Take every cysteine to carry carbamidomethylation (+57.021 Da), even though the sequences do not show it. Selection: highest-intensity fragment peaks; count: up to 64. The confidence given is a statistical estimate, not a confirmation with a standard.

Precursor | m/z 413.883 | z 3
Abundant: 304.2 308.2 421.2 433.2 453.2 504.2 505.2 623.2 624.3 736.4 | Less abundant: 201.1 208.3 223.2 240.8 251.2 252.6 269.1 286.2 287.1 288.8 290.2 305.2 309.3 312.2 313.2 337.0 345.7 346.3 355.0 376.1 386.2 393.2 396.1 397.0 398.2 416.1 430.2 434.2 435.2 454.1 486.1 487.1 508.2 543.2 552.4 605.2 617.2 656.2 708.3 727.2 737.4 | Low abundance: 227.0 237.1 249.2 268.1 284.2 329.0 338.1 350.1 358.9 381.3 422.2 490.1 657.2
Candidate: AVHLSDLAEER, confident
Modified residues: none
Theoretical neutral mass: 1238.6255 Da
Cleavages seen: 7 of 10
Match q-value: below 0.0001
Taxon: Bacillus subtilis
Observed mass: 1238.627 Da
Ions assigned: y4(2+) (252.6), y2-18 (286.2), y2-17 (287.1), b3-18 (290.2), y2 (304.2), b3 (308.2), b6(2+) (312.2), y3-17 (416.1), b4 (421.2), b4 13C (422.2), y3 (433.2), y3 13C (434.2), y4 (504.2), y4 13C (505.2), b5 (508.2), y5 (617.2), b6 (623.2), b6 13C (624.3), b7 (736.4), b7 13C (737.4)

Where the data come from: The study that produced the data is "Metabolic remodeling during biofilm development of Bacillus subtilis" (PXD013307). The biological source of the sample is Bacillus subtilis subsp. subtilis NCIB 3610 = ATCC 6051 = DSM 10. Sample conditions: strain: NCIB 3610; material: pellicle biofilm cells; time: 32 h. The peptides come from proteins digested with trypsin. Fragmentation technique: HCD. MS2 resolution: low (0.5 m/z tolerance).